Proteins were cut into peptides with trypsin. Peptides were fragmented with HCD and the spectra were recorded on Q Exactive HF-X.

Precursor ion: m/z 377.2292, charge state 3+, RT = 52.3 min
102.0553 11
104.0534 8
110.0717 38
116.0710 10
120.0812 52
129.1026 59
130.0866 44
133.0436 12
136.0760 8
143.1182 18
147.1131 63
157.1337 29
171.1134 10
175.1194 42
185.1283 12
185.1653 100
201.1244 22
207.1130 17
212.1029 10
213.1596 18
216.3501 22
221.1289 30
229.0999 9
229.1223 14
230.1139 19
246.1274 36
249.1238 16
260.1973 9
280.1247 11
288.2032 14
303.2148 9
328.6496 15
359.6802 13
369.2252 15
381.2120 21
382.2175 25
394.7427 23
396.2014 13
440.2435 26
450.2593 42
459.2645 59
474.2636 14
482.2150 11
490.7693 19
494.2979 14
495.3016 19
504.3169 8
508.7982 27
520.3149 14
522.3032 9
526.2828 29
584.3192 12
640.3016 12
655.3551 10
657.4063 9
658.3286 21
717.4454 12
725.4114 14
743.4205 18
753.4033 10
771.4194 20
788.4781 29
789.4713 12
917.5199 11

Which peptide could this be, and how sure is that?
LVEAGRPFIK [0.99]

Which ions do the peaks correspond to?
102.0553 [immonium E] | 120.0812 [immonium F] | 129.1026 [y1-H2O] | 130.0866 [y1-NH3] | 147.1131 [y1] | 185.1653 [a2] | 213.1596 [b2] | 260.1973 [y2] | 382.2175 [internal AGRP] | 394.7427 [y7 2+] | 450.2593 [y8-H2O 2+] | 459.2645 [y8 2+] | 504.3169 [y4] | 508.7982 [y9 2+] | 717.4454 [y6] | 788.4781 [y7] | 917.5199 [y8]

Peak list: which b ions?
b2.